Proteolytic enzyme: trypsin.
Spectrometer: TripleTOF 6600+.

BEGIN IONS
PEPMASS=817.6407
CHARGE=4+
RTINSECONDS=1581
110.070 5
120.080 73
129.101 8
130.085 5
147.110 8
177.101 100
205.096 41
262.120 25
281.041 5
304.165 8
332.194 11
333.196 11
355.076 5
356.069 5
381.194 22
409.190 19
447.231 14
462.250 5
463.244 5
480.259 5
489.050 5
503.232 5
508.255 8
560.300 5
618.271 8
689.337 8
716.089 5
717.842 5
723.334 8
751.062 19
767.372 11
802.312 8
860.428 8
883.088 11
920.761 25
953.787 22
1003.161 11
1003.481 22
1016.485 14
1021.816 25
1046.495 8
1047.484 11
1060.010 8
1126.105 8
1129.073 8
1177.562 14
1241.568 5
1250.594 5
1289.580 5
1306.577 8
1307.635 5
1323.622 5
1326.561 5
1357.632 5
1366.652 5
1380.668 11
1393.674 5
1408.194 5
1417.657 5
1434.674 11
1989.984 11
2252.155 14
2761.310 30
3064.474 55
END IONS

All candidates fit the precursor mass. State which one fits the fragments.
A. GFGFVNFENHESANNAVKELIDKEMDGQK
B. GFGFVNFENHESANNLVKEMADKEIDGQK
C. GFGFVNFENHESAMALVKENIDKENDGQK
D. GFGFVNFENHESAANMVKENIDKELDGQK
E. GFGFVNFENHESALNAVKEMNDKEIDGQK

E: GFGFVNFENHESALNAVKEMNDKEIDGQK. Matched b and y ions by option: 14 for A, 15 for B, 15 for C, 15 for D and 21 for E.

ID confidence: 99%
Marked peaks: 177.101 -> a2; 120.080 -> immonium F; 205.096 -> b2; 1021.816 -> y27^3; 262.120 -> b3; 920.761 -> y24^3; 953.787 -> y25^3; 409.190 -> b4; 1177.562 -> y10; 332.194 -> y3; 767.372 -> y13^2; 1380.668 -> y24^2; 1989.984 -> y18; 1434.674 -> y12; 129.101 -> y1-H2O; 147.110 -> y1; 304.165 -> internal GFV; 508.255 -> b5; 689.337 -> y6; 1046.495 -> y9; 1060.010 -> y19^2; 1306.577 -> y11; 110.070 -> immonium H; 130.085 -> y1-NH3; 480.259 -> a5; 560.300 -> y5; 717.842 -> y12^2; 1241.568 -> y22-NH3^2; 1289.580 -> y11-NH3; 1323.622 -> y23^2; 1417.657 -> y12-NH3